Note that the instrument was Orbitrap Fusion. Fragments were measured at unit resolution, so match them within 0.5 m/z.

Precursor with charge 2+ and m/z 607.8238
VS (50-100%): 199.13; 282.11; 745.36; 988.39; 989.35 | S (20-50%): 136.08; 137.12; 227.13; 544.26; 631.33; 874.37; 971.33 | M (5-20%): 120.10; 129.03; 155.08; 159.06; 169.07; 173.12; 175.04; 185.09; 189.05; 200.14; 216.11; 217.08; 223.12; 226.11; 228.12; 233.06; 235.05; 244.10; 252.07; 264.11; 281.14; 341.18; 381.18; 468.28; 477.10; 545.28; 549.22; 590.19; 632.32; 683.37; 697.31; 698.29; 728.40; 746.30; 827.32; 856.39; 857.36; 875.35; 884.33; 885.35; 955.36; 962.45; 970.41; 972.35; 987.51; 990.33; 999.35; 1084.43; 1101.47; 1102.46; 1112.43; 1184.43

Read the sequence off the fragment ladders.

A precursor at m/z 607.8238 with charge 2+ means a neutral mass of 1213.633 Da.

y series, C-terminal end first, starting from the mass of water plus a proton (19.018):
y 185.09: +166.07 = a gap of unknown composition
y 282.11: +97.02 = P
y 381.18: +99.07 = V
y 544.26: +163.08 = Y
y 631.33: +87.07 = S
y 745.36: +114.03 = N
y 874.37: +129.01 = E
y 988.39: +114.02 = N
y 1101.47: +113.08 = L/I
MH+ exceeds the last y ion by 113.17, corresponding to L/I

Reading from the N-terminal end, the b series starts at a proton (1.007):
b2 227.13: +226.12 = possibly E + P, or L/I + L/I (order not shown)
b3 341.18: +114.05 = N

The steps fix LLNENSYVP<166.07>, where a mass stands for residues that they leave open. L is written for L/I.

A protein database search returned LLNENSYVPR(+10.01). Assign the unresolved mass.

R(+10.01) accounts for the 166.07 gap (calc. 166.109).
Calculated mass 1213.633 Da; observed 1213.633 Da.

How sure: 99%
Annotated peaks: 185.09 y1+ +R(+10.01) | 282.11 y2+ +P | 381.18 y3+ +V | 544.26 y4+ +Y | 631.33 y5+ +S | 745.36 y6+ +N | 874.37 y7+ +E | 988.39 y8+ +N | 1101.47 y9+ +L | 227.13 b2+ +LL | 341.18 b3+ +N | 264.11 y2-H2O+ | 728.40 y6-NH3+ | 856.39 y7-H2O+ | 970.41 y8-H2O+ | 971.33 y8-NH3+ | 1084.43 y9-NH3+ | 199.13 a2+ | 136.08 Y immonium | 545.28 y4+ 13C | 632.32 y5+ 13C | 746.30 y6+ 13C | 875.35 y7+ 13C | 972.35 y8-NH3+ 13C | 989.35 y8+ 13C | 1102.46 y9+ 13C